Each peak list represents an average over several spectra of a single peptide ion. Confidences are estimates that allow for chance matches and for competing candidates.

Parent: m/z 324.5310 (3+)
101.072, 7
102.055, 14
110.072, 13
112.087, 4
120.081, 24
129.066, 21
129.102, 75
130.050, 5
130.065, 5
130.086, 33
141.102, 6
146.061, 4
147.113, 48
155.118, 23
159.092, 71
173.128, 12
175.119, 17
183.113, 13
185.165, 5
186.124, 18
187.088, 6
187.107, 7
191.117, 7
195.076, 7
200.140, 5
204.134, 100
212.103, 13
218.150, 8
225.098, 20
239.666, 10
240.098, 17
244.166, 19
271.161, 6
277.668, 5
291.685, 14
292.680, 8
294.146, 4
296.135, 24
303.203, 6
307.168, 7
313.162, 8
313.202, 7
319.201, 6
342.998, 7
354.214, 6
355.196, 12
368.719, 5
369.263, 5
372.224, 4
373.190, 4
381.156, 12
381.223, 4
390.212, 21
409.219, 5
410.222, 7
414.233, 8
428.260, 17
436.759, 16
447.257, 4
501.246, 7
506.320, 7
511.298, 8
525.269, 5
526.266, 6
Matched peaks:
147.113 → y1 +K
218.150 → y2 +A
319.201 → y3 +T
436.759 → y7++
369.263 → b3 +VLR
506.320 → b4 +H
129.102 → y1-H2O
130.086 → y1-NH3
200.140 → y2-H2O
368.719 → b6-H2O++
185.165 → a2
110.072 → H immonium
112.087 → R-NH3 immonium
120.081 → F immonium
Candidates:
- VLRHFTAK [99%]
PTMs: none
Formula: C45H74N14O10
Calculated monoisotopic mass: 970.5712 Da
Intensity explained: 28%
Order not fixed by the main ion series: L2-R3

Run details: Species: Escherichia coli. Fragmented by HCD.